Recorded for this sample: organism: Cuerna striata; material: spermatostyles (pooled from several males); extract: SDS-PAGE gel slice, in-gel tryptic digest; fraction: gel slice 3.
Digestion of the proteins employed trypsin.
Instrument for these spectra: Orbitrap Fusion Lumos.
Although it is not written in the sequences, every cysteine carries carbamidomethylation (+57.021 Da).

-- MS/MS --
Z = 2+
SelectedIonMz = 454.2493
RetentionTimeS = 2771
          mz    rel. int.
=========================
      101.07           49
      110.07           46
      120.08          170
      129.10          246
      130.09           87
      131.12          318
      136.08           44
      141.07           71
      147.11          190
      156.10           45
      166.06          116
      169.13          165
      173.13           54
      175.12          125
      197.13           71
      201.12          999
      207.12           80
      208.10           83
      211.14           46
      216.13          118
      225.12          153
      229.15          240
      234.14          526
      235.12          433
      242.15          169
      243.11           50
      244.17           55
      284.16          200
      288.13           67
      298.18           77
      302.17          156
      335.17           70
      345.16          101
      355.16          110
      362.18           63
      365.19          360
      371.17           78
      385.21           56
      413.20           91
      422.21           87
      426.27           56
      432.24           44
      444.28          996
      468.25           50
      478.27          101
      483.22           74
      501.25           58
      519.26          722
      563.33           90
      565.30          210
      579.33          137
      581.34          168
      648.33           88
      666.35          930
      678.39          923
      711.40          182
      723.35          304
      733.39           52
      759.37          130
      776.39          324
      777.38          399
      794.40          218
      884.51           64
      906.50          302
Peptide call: LQTSLMSK (very strong)
Molecular formula: C38H70N10O13S; Calculated monoisotopic mass: 906.4845 Da; Precursor mass error: -0.4 ppm; Share of listed intensity explained: 34%; Bond coverage: 6 of 7; Protein: Meiosis-specific nuclear structural protein 1 (g.12365, A0A1B6FJ99); Protein positions: 132-139; Observed mass: 906.484 Da; Order not fixed by the main ion series: L1-Q2
Ions assigned: y1 147.11 | y2 234.14 | y3 365.19 | y4 478.27 | y5 565.30 | y6 666.35 | b2 242.15 | y1-H2O 129.10 | y1-NH3 130.09 | y2-H2O 216.13 | y6-H2O 648.33 | y7-H2O 776.39 | y7-NH3 777.38 | b2-NH3 225.12 | b4-NH3 413.20 | TSL-H2O internal 284.16 | TSL internal 302.17 | imm(Q) 101.07
Probably co-isolated: GGAGFPSGMK (2+, m/z 454.72): b4 243.11 | y3 335.17 | y4 422.21 | y5 519.26 | y7 723.35